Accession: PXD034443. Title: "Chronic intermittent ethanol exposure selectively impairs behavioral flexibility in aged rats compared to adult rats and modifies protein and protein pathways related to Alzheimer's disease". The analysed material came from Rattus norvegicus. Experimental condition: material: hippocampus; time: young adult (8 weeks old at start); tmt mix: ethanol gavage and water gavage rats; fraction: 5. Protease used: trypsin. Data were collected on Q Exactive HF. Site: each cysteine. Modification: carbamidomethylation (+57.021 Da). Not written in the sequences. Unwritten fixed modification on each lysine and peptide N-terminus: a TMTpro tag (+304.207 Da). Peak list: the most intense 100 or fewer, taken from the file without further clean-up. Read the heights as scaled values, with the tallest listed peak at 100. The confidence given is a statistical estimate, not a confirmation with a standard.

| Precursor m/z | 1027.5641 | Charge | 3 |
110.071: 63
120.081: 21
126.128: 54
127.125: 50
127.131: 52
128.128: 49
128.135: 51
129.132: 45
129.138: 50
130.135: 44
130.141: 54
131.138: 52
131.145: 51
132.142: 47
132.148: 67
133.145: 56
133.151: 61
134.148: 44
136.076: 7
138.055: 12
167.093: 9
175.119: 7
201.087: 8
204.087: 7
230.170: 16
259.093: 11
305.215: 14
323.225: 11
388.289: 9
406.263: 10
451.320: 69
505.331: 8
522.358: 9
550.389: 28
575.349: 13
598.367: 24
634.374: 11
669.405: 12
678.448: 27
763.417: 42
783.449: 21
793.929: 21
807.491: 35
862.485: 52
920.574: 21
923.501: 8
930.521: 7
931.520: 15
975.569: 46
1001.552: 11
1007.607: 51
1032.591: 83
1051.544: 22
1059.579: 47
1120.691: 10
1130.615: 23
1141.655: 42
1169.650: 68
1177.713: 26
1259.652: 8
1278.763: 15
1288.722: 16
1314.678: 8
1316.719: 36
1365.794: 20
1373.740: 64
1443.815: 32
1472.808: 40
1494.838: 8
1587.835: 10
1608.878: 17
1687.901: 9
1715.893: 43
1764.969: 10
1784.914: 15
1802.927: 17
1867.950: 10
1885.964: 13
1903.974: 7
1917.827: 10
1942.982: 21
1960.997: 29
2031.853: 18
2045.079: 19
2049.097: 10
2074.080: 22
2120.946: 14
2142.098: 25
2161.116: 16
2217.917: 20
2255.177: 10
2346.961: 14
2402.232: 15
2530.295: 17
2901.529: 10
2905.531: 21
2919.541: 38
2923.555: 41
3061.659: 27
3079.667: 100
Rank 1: TVEEVLGHFGVNESTGLSLEQVK
Chance of being right: 99%
Monoisotopic mass: 3079.6687 Da
Precursor error: +0.6 ppm
Share of listed intensity explained: 73%
Bond coverage: 22 of 22
Taxon: Rattus norvegicus
Neutral mass: 3079.670 Da
Fragment ions:
y1 451.320
y2 550.389
y3 678.448
y4 807.491
y5 920.574
y6 1007.607
y7 1120.691
y8 1177.713
y9 1278.763
y10 1365.794
y11 1494.838
y12 1608.878
y14 1764.969
y16 2049.097
b1 406.263
b2 505.331
b3 634.374
b4 763.417
b5 862.485
b6 975.569
b7 1032.591
b8 1169.650
b9 1316.719
b10 1373.740
b11 1472.808
b12++ 793.929
b13 1715.893
b14 1802.927
b15 1903.974
b16 1960.997
b17 2074.080
b18 2161.116
b14-H2O 1784.914
b15-H2O 1885.964
b16-H2O 1942.982
a8 1141.655
a9 1288.722
a13 1687.901
internal EE 259.093
H immonium 110.071
F immonium 120.081
whole tag 305.215
reporter ion 126.128
reporter ion 127.125
reporter ion 127.131
reporter ion 128.128
reporter ion 128.135
reporter ion 129.132
reporter ion 129.138
reporter ion 130.135
reporter ion 130.141
reporter ion 131.138
reporter ion 131.145
reporter ion 132.142
reporter ion 132.148
reporter ion 133.145
reporter ion 133.151
reporter ion 134.148